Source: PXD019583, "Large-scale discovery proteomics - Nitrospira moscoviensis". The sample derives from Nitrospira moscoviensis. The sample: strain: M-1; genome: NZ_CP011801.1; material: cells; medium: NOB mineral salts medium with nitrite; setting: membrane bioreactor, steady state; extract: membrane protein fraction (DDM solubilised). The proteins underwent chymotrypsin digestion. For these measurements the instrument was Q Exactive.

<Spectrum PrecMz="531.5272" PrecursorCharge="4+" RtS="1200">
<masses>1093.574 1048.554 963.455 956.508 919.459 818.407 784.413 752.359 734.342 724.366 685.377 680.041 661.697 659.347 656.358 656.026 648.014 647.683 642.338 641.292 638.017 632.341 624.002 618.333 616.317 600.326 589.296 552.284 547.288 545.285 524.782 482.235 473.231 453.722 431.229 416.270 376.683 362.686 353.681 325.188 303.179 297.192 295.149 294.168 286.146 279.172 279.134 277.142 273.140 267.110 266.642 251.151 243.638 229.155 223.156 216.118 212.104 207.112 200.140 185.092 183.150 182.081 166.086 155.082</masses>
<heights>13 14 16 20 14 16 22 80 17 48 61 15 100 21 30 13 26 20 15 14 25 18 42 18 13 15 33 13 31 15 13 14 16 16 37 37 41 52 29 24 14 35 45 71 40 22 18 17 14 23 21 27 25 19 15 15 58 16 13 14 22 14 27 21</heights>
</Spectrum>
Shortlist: {"RHHTGYPGGLKTTTAEHLF": "very high"}
Mods: none | Calculated monoisotopic mass: 2122.0708 Da | Precursor mass error: +4.2 ppm | Explained intensity: 44% | Protein: Large ribosomal subunit protein uL13 (rplM, A0A0K2GC42)
Fragment matches: 166.09 = y1; 207.11 = b3-H2O 2+; 212.10 = internal PGG; 216.12 = b3 2+; 266.64 = b4 2+; 273.14 = y4 2+; 277.14 = b2-NH3; 279.17 = y2; 286.15 = b5-H2O 2+; 294.17 = b2; 295.15 = b5 2+; 325.19 = internal PGGL; 376.68 = b6 2+; 431.23 = b3; 453.72 = b8 2+; 473.23 = b9-H2O 2+; 482.24 = b9 2+; 589.30 = b5; 600.33 = y11-H2O 2+; 616.32 = y5; 724.37 = a6; 734.34 = b6-H2O; 752.36 = b6; 818.41 = y7; 919.46 = y8; 963.46 = b9